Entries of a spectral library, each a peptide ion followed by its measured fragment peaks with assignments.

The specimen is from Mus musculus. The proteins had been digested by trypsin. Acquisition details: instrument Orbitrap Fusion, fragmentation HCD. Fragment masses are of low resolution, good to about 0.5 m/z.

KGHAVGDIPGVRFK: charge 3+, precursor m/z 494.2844
129.2 7 y1-H2O
130.2 2
141.0 2
147.1 4 y1
169.2 2
173.1 2
201.2 2
260.2 2
267.3 2
272.2 2
288.2 3
297.4 1
324.6 8
333.3 34 b7++
352.3 100 y6++
353.2 7
375.8 20
389.8 16 b8++
408.9 13 y7++
475.8 5
488.4 5 parent-H2O+++
489.1 3
544.4 3 y10++
549.4 3 y4
575.2 8
576.4 2
580.0 2
593.5 2
606.4 20 y5
607.4 8 y5 isotope
648.3 4
665.3 37 b7
666.3 16 b7 isotope
677.0 5 y13++
703.4 63 y6
704.4 29 y6 isotope
705.4 5
750.4 5
778.4 24 b8
779.3 11 b8 isotope
816.6 1 y7
820.4 2
840.5 2
841.5 1
988.6 1 y9
989.5 1
Posterior probability: 99%

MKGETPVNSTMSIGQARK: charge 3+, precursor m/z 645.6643
129.1 54 y1-H2O
130.0 4
136.2 3
147.1 3 y1
169.1 2
173.1 4
215.2 5
243.2 4
258.1 3
260.2 14 b2
280.2 3 y5++
288.1 2
311.1 5
319.2 5
322.0 4
374.0 4
380.3 7 y7++
386.4 4
433.2 6
446.0 9 b4 or y8++
463.7 6
489.2 7
496.5 4 y9++
499.5 5
514.3 7
547.3 7 b5
559.4 23 y5
560.4 9 y5 isotope
588.9 10 b11++
596.9 9 y11++
602.3 27 y17+++
639.5 23
641.6 36
695.4 27
743.5 8 b7
745.5 28 y14++
746.4 9
759.4 19 y7
760.4 8 y7 isotope
773.9 5
829.6 8
838.5 100 y16++
839.3 22
859.8 7
890.4 12 y8
891.5 7 y8 isotope
902.6 12 y17++
903.4 6
928.7 3
946.5 3
991.5 6 y9
992.5 5 y9 isotope
1000.8 2
1027.2 4
1045.5 5 b10
1075.6 3
1076.6 2
1078.5 4 y10
1115.5 2
1192.6 4 y11
1193.6 2 y11 isotope
1245.5 3
1263.6 2 b12
1264.7 2
Posterior probability: 99%